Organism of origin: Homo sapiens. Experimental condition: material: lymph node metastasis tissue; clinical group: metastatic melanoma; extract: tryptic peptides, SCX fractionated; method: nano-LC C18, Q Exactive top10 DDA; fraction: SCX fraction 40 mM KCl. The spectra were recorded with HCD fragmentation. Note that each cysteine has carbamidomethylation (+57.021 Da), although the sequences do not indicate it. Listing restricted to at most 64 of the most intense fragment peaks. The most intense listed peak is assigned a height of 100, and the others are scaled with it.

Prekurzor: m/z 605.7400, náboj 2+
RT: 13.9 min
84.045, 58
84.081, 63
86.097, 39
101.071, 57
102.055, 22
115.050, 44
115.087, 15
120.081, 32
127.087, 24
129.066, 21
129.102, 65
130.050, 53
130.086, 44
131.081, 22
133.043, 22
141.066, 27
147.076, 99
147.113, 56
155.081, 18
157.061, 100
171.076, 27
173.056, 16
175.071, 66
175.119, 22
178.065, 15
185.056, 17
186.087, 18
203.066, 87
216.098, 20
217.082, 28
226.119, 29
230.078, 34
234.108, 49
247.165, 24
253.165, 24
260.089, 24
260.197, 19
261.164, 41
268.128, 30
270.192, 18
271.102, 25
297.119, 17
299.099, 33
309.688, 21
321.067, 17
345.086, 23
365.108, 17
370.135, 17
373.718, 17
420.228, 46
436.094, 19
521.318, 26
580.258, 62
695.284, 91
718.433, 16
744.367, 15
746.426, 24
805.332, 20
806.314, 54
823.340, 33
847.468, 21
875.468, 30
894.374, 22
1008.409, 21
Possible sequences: {"SDGGAQDCCLK": "90%"}
Theoretical neutral mass: 1209.4754 Da
Precursor mass error: -8.2 ppm
Intensity explained: 49%
Bonds covered: 9 of 10
Source protein: C-C motif chemokine 21 (CCL21, O00585)
Location: 24-34
Taxon: Homo sapiens
Identified fragments:
695.284	y5
203.066	b2
175.071	a2
129.102	y1-H2O
84.081	immonium K-NH3
580.258	y4
84.045	immonium Q-NH3
101.071	immonium Q
147.113	y1
806.314	y6-NH3
420.228	y3
130.086	y1-NH3
86.097	immonium L/I
230.078	internal-DGG
299.099	b4-H2O
823.340	y6
260.089	b3
894.374	y7
133.043	immonium C(cam)
805.332	y6-H2O
260.197	y2
436.094	internal-DCC
186.087	internal-GGA
185.056	b2-H2O
370.135	b5-H2O